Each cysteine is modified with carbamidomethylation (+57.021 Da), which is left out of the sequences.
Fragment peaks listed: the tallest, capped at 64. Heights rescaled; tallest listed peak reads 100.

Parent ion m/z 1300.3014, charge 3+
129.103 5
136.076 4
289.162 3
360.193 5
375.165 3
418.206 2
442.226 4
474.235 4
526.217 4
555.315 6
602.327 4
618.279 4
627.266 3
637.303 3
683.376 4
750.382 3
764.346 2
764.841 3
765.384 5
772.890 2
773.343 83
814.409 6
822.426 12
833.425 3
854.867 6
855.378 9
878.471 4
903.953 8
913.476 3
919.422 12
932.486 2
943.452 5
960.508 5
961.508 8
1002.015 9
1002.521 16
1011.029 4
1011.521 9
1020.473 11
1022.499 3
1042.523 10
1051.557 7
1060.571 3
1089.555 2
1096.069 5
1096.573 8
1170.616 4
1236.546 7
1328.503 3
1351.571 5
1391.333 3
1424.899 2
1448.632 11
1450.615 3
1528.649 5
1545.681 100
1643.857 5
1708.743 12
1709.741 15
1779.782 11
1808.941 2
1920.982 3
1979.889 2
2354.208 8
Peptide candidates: {"GLAEALQMEVKPYNVYITVAYPPDTDTPGFAEENR": 0.99}
Molecular formula: C175H264N42O57S
Matched intensity: 85%
Species: Homo sapiens
Observed mass: 3897.882 Da
Residues whose order the peaks leave open: G1-A5, P12-N14, T25-D26, P28-F30, A31-E32, N34-R35
Fragment assignments: 136.076: imm(Y) | 289.162: y_2 | 375.165: PYN internal | 418.206: y_3 | 442.226: b_5 | 474.235: PYNV internal | 526.217: PPDTD internal | 555.315: b_6 | 618.279: y_5 | 627.266: PPDTDT internal | 683.376: b_7 | 750.382: PYNVYI internal | 764.346: y_14-H2O++ | 764.841: y_14-NH3++ | 772.890: b_14++ | 773.343: y_14++ | 814.409: b_8 | 822.426: b_15++ | 854.867: y_15++ | 903.953: b_16++ | 919.422: y_8 | 943.452: b_9 | 960.508: b_17++ | 1002.015: b_18-H2O++ | 1002.521: b_18-NH3++ | 1011.029: b_18++ | 1020.473: y_9 | 1042.523: b_10 | 1051.557: b_19-H2O++ | 1060.571: b_19++ | 1096.069: b_20++ | 1096.573: b_20++ isotope | 1170.616: b_11 | 1236.546: y_11 | 1351.571: y_12 | 1448.632: y_13 | 1528.649: y_14-NH3 | 1545.681: y_14 | 1643.857: b_15 | 1708.743: y_15 | 1709.741: y_15 isotope | 1779.782: y_16 | 1979.889: y_18 | 2354.208: b_21

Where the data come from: In terms of species, the sample is from Homo sapiens. Tryptic digests of Jurkat lysates; K-GG peptide immunoprecipitation with crosslinked antibody; offline basic reversed-phase fractionation (8 fractions) for SILAC samples; LC-MS/MS on Q Exactive. Recorded for this sample: extract: K-GG peptide immunoprecipitation; dose: 15 mg protein input. Proteolytic enzyme: trypsin. Ion dissociation was performed by HCD.